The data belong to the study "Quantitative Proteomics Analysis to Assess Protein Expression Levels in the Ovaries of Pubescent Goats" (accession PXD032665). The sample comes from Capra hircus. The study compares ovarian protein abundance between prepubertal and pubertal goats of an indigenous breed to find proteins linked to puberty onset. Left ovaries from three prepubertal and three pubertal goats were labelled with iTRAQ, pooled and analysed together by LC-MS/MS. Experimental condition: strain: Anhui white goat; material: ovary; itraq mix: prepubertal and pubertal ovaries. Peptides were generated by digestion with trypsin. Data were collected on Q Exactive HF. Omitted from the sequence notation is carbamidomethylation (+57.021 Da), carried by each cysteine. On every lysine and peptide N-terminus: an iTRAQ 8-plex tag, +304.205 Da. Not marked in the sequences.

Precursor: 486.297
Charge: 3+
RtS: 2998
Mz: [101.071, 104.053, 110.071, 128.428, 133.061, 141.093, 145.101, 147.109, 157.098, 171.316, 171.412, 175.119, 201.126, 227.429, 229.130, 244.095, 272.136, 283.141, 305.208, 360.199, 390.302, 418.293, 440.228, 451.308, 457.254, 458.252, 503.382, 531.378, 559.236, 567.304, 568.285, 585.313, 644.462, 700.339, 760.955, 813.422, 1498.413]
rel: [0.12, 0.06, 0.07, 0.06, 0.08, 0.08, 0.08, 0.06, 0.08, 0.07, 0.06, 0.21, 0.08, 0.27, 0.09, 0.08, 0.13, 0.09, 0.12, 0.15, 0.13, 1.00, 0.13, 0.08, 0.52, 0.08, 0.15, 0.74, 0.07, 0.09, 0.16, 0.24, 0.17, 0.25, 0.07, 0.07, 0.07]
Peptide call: LLLLDQPANR
Probability correct: 99%
Modified residues: only the fixed ones | Bonds covered: 8 of 9 | Species: Capra hircus | Precursor neutral mass: 1455.869 Da
Peak annotations: 101.071 -> immonium Q | 175.119 -> y1 | 229.130 -> y4++ | 244.095 -> internal DQ | 272.136 -> y2-NH3 | 283.141 -> internal PAN | 360.199 -> y3 | 390.302 -> a1 | 418.293 -> b1 | 440.228 -> y4-NH3 | 457.254 -> y4 | 503.382 -> a2 | 531.378 -> b2 | 568.285 -> y5-NH3 | 585.313 -> y5 | 644.462 -> b3 | 700.339 -> y6 | 813.422 -> y7